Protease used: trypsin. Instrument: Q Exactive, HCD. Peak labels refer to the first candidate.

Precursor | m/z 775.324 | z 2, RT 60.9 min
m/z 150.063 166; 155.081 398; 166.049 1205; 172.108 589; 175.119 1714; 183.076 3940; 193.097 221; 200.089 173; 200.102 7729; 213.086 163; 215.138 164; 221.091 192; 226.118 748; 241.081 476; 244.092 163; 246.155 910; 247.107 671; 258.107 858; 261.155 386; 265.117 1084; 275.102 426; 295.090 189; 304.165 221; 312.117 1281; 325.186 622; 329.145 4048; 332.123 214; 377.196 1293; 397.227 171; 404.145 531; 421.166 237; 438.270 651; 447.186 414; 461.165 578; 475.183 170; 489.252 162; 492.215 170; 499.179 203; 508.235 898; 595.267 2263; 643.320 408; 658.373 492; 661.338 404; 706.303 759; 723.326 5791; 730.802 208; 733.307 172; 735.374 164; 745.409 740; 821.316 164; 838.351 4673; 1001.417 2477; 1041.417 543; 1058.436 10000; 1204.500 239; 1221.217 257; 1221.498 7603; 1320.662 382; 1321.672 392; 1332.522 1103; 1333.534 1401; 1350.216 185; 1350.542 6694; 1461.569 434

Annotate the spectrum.
175.119 [y1 +R], 246.155 [y2 +A], 377.196 [y3 +M], 508.235 [y4 +M], 595.267 [y5 +S], 723.326 [y6 +Q], 838.351 [y7 +D], 1001.417 [y8 +Y], 1058.436 [y9 +G], 1221.498 [y10 +Y], 1350.542 [y11 +E], 200.102 [b2 +AQ], 329.145 [b3 +E], 706.303 [y6-NH3], 1041.417 [y9-NH3], 1332.522 [y11-H2O], 1461.569 [y12-NH3], 730.802 [y12-H2O++], 183.076 [b2-NH3], 312.117 [b3-NH3], 475.183 [b4-NH3], 172.108 [a2], 193.097 [internal-YG-CO], 221.091 [internal-YG], 244.092 [internal-DQ], 258.107 [internal-QE], 499.179 [internal-YGYD], 1333.534 [y11-H2O M+1]

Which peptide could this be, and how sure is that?
AQEYGYDQSMMAR (0.99)

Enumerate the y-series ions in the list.
y1, y2, y3, y4, y5, y6, y7, y8, y9, y10 and y11.

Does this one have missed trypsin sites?
No, none.

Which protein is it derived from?
Senataxin (Setx, A0A8I5ZYQ6), residues 2197 to 2209 (shared; other genes: 1).

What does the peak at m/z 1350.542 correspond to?
The signal at m/z 1350.542 corresponds to y11, namely the last 11 residues (EYGYDQSMMAR), charge 1+.